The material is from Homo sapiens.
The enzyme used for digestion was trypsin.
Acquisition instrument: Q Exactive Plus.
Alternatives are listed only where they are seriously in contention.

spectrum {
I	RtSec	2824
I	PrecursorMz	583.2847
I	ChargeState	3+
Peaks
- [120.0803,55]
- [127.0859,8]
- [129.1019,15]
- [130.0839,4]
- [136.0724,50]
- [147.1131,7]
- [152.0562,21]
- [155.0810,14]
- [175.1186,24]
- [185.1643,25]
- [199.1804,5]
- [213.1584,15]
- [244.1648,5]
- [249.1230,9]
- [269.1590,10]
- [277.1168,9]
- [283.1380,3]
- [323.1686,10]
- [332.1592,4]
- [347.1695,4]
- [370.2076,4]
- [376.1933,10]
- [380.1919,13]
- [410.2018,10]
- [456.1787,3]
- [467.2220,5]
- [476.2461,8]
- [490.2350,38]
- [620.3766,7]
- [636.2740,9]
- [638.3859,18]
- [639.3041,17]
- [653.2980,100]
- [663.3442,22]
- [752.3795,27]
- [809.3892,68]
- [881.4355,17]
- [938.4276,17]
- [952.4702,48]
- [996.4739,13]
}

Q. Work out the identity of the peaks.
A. 175.1186 is y_1 +R | 376.1933 is y_3 +NS | 490.2350 is y_4 +N | 653.2980 is y_5 +Y | 809.3892 is y_7 +GV | 938.4276 is y_8 +E | 155.0810 is b_2 +GP | 380.1919 is b_4 +PQ | 467.2220 is b_5 +S | 663.3442 is b_7 +PV | 996.4739 is b_10 +FEG | 636.2740 is y_5-NH3 | 127.0859 is a_2 | 249.1230 is internal FE-CO | 277.1168 is internal FE | 323.1686 is internal PPQ | 410.2018 is internal PPQS | 120.0803 is imm F

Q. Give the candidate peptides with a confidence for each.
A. {"GPPQSPVFEGVYNNSR": "very strong"}